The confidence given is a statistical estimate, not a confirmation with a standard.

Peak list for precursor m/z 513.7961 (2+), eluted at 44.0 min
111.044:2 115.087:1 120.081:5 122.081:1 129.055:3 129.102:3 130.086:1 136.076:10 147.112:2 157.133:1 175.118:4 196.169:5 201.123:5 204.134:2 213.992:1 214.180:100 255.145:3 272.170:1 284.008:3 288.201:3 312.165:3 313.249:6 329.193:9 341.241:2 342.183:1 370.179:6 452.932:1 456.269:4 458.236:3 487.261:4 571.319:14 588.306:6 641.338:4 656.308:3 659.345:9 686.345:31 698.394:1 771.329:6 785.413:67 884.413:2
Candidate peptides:
  KLVDLQ(+0.98)GPR - 0.90
PTMs: deamidation on Q6
Formula: C45H79N13O14
Theoretical neutral mass: 1025.5869 Da
Precursor mass error: -9.0 ppm
Explained intensity: 40%
Fragment matches: 175.118 is y(1), 272.170 is y(2), 329.193 is y(3), 458.236 is y(4), 571.319 is y(5), 686.345 is y(6), 785.413 is y(7), 255.145 is y(2)-17, 312.165 is y(3)-17

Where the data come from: The sample derives from Homo sapiens. Spectra were acquired by HCD fragmentation.